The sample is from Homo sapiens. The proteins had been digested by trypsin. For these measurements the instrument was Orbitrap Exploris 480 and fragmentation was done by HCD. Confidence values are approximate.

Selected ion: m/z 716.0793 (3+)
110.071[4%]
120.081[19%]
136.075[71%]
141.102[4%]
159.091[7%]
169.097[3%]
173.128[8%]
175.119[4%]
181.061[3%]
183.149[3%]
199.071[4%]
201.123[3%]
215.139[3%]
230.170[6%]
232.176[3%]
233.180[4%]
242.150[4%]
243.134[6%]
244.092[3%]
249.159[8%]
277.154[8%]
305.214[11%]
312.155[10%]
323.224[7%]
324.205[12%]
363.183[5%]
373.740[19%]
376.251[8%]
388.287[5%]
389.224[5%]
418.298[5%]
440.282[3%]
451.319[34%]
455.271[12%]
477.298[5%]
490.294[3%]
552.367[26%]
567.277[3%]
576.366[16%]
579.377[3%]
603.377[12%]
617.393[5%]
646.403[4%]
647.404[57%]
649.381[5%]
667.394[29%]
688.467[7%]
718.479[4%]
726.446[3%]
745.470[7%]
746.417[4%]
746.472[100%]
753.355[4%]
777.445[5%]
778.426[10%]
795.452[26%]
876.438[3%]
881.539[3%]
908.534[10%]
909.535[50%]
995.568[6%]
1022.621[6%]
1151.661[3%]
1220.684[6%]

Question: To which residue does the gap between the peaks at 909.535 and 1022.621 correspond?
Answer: The spacing comes out at 113.086. That corresponds to leucine or isoleucine (L/I), residue mass 113.084.

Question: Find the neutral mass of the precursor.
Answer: 2145.216 Da [(m/z − 1.00728) × 3].

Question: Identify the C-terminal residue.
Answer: Lysine (K).

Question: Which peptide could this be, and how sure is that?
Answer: (tmtpro)-ATVAVYLESLQDTK(tmtpro)
P(correct): 0.99
Alternative assignments: n/a

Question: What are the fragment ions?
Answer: imm. Y 136.075, int TV-CO 173.128, int TV 201.123, int LE-CO 215.139, int LQ 242.150, int LE 243.134, int QD 244.092, int YL-CO 249.159, int YL 277.154, intact tag 305.214, b_1 376.251, y_4-H2O++ 389.224, y_1 451.319, b_2 477.298, y_2 552.367, b_3 576.366, b_4 647.404, y_3-H2O 649.381, y_3 667.394, a_5 718.479, b_5 746.472, y_4-H2O 777.445, y_4-NH3 778.426, y_4 795.452, a_6 881.539, y_5 908.534, b_6 909.535, y_6 995.568, b_7 1022.621, b_8 1151.661, b_9-H2O 1220.684

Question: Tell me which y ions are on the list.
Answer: y1, y2, y3, y4, y5 and y6.